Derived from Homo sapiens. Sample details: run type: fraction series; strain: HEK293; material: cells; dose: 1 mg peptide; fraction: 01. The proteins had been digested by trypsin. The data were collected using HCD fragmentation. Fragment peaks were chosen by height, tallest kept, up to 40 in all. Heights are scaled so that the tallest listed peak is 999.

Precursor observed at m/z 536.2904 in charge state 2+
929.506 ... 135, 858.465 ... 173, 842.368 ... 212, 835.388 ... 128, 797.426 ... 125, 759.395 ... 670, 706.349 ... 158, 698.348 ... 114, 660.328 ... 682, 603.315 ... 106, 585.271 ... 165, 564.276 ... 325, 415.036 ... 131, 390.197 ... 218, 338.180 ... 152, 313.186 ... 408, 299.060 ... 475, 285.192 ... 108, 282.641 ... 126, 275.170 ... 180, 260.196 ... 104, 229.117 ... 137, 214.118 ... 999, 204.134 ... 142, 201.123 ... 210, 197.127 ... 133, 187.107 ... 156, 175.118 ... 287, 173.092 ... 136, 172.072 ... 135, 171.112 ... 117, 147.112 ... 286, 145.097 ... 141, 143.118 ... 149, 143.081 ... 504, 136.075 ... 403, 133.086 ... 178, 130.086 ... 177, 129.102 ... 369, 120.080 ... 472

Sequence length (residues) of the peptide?
It has 11 residues.

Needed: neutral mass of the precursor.
1070.566 Da, obtained as 2 × (m/z − 1.00728).

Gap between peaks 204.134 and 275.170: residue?
The distance between the peaks is 71.036, which fits the residue mass of alanine (A), 71.037.

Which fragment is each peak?
147.112 = y1 +K; 204.134 = y2 +G; 275.170 = y3 +A; 390.197 = y4 +D; 660.328 = y7 +GNV; 759.395 = y8 +V; 858.465 = y9 +V; 929.506 = y10 +A; 143.081 = b1 +(carb)-V; 214.118 = b2 +A; 313.186 = b3 +V; 129.102 = y1-H2O; 130.086 = y1-NH3; 187.107 = y2-NH3; 285.192 = a3; 143.118 = internal AV-CO; 171.112 = internal AV; 172.072 = internal GN

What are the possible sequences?
(carb)-VAVVGNVDAGK, probability 0.99